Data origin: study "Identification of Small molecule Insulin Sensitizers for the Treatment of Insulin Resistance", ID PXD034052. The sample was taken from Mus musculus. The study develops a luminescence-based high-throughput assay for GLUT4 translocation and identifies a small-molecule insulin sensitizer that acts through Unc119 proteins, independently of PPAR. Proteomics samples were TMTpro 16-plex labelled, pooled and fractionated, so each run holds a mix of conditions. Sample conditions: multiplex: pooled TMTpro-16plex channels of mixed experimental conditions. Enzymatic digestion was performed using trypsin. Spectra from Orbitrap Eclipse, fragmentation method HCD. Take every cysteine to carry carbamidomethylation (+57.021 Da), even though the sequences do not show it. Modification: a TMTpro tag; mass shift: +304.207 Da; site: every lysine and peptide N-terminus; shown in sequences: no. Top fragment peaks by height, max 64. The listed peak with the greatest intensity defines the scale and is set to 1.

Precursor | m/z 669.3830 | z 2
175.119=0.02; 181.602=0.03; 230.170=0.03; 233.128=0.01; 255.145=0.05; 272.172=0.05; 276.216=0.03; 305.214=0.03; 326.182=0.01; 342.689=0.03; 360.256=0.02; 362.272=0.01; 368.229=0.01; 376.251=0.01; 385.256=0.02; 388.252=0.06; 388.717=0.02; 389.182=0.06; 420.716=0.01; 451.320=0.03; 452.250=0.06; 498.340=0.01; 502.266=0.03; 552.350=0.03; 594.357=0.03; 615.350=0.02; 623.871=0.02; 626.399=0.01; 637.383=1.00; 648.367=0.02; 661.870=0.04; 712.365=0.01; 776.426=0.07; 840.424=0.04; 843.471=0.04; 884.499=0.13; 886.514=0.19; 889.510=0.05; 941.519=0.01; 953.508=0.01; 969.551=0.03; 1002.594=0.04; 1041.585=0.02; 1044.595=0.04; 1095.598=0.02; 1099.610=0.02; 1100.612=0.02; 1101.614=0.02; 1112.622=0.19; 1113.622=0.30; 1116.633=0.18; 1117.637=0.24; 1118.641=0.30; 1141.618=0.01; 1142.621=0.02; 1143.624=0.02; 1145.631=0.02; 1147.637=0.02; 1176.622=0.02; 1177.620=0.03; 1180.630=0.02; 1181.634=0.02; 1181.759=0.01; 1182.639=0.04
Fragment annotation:
ion	m/z
y1	175.119
y2-NH3	255.145
y2	272.172
whole tag	305.214
y3-NH3	368.229
y3	385.256
b1	452.250
y4	498.340
y5	626.399
p-CH4SO++	637.383
b3-CH4SO	648.367
b3	712.365
b4-CH4SO	776.426
b4	840.424
y7	886.514
b5-CH4SO	889.510
b5	953.508
b6-CH4SO	1002.594
b7-H2O	1145.631
Possible sequences: {"M[Oxidation]PYQILPR": "90%"}
Calculated mass: 1336.7498 Da; Share of listed intensity explained: 43%; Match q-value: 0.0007; Protein's organism: Mus musculus; Neutral mass: 1336.751 Da; Residues whose order the peaks leave open: P2-Y3